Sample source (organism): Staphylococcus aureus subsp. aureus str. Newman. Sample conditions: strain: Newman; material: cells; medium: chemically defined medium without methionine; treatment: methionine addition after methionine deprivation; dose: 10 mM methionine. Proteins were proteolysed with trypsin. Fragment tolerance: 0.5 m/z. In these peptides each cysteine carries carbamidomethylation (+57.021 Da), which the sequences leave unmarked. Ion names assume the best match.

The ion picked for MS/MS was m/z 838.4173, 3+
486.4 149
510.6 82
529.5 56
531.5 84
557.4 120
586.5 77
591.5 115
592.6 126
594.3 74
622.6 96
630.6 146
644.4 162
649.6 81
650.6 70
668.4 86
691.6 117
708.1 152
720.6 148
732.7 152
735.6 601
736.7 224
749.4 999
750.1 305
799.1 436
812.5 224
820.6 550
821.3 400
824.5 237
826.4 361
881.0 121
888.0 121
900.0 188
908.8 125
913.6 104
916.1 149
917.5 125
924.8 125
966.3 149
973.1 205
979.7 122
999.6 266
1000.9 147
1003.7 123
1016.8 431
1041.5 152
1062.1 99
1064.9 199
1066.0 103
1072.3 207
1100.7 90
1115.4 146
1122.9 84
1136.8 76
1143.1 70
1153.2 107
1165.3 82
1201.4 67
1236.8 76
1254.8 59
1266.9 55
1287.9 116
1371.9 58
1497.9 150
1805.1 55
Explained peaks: y4+ = 486.4, y5+ +A = 557.4, y6+ +Y = 720.6, y8+ +FG = 924.8, y11+ +SEM[Oxidation] = 1287.9, y11++ = 644.4, y13+ +PL = 1497.9, y13++ = 749.4, y14++ +V = 799.1, y16++ +AY = 916.1, y17++ +N = 973.1, y19++ +VV = 1072.3, b9+ = 917.5, b10+ +V = 1016.8, b22++ = 1165.3, b10-NH3+ = 999.6
Proposed sequence: GNAQVVNAYVPLSEM[Oxidation]FGYATSLR[Label:13C(6)15N(4)] (fairly confident, 90%)
Mods: oxidation on M15 and a heavy SILAC label on R23; Share of listed intensity explained: 35%; Bond coverage: 11 of 22; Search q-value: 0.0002; Neutral mass: 2512.230 Da